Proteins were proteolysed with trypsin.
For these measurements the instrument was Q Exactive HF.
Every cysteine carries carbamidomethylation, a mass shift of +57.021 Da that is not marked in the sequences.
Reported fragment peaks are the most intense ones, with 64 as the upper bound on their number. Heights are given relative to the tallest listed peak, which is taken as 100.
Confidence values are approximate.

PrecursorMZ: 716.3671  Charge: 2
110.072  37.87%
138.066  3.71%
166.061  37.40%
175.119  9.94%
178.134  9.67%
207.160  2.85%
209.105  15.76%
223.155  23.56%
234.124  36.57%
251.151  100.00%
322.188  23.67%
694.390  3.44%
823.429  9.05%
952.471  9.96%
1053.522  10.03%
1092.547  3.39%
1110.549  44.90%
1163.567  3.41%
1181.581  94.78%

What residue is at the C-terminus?
R, arginine.

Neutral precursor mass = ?
1430.720 Da, which is the difference m/z − 1.00728 multiplied by 2.

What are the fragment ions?
251.151 = b2, 1181.581 = y11, 1110.549 = y10, 110.072 = H immonium, 322.188 = b3, 223.155 = a2, 209.105 = internal HA, 1053.522 = y9, 952.471 = y8, 175.119 = y1, 823.429 = y7, 694.390 = y6, 1163.567 = y11-H2O

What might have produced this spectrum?
LHAGTEETFTGIR - 99%